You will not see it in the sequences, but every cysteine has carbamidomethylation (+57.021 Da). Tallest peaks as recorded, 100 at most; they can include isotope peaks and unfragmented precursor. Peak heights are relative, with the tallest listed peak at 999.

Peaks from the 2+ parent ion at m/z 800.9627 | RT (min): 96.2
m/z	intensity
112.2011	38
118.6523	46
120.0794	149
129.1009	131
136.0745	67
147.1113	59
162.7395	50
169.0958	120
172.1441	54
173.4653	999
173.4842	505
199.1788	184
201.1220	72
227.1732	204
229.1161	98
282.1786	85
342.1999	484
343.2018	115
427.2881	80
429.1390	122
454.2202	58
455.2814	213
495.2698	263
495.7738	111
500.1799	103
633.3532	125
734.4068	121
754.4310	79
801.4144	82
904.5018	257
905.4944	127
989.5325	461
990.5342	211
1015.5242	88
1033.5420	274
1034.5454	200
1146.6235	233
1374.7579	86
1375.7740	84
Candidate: LLDLLEGLTGNTLTK (confidence 0.99)
PTMs: none
Theoretical neutral mass: 1599.9083 Da
Cleavages seen: 9 of 14
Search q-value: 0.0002
Protein: Utrophin (H4Q32_016104, A0ABQ8LHI6)
Neutral mass: 1599.911 Da
Matched peaks: y1-H2O = 129.1009; y1 = 147.1113; a2 = 199.1788; internal-LD-CO = 201.1220; b2 = 227.1732; internal-LD = 229.1161; b3 = 342.1999; b3 isotope = 343.2018; a4 = 427.2881; b4 = 455.2814; y6 = 633.3532; y7 = 734.4068; b7 = 754.4310; y9 = 904.5018; y10-H2O = 1015.5242; y10 = 1033.5420; y10 isotope = 1034.5454; y11 = 1146.6235

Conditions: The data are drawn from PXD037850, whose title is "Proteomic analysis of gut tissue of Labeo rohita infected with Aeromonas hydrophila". Derived from Labeo rohita. Sample details: material: intestine tissue; treatment: vehicle (PBS injection); time: 48 hours post infection. Digestion enzyme: trypsin. Fragmentation was carried out by HCD, with Orbitrap Fusion as the instrument.